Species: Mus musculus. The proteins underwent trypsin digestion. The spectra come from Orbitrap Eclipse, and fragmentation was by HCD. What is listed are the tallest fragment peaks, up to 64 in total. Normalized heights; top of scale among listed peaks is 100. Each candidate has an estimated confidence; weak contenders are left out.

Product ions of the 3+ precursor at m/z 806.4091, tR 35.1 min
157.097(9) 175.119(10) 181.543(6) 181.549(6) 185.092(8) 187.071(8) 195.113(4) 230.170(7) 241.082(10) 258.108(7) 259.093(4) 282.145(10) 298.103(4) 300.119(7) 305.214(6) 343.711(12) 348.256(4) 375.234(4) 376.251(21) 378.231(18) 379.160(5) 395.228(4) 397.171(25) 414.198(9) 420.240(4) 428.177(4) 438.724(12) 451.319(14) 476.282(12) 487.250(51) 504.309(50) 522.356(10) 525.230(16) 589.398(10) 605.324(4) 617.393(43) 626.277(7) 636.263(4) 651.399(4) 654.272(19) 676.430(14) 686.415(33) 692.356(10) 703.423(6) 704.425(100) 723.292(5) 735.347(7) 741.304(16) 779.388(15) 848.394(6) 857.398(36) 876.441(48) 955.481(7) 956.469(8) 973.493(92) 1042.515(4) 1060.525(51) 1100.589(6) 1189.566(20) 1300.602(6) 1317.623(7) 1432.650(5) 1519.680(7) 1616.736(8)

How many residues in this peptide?
It has 20 residues.

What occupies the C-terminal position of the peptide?
It is arginine (R).

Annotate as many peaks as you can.
175.119 = y1, 375.234 = y3, 476.282 = y4, 605.324 = y5, 692.356 = y6, 779.388 = y7, 876.441 = y8, 438.724 = y8^2, 973.493 = y9, 487.250 = y9^2, 1060.525 = y10, 1189.566 = y11, 1317.623 = y12, 1432.650 = y13, 1519.680 = y14, 1616.736 = y15, 857.398 = y16^2, 376.251 = b1, 504.309 = b2, 617.393 = b3, 704.425 = b4, 1100.589 = b8, 955.481 = y9-H2O, 956.469 = y9-NH3, 1042.515 = y10-H2O, 1300.602 = y12-NH3, 848.394 = y16-H2O^2, 686.415 = b4-H2O, 348.256 = a1, 589.398 = a3, 676.430 = a4, 157.097 = int(SP-CO), 185.092 = int(SP), 195.113 = int(PP), 258.108 = int(QE), 282.145 = int(SPP), 300.119 = int(PSD), 395.228 = int(LSPP), 397.171 = int(PPSD), 428.177 = int(PSDQ), 525.230 = int(PPSDQ), 654.272 = int(PPSDQE), 305.214 = whole tag

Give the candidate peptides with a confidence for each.
#1 [TMTpro]-AQLSPPSDQESPPSSETSIR, 0.99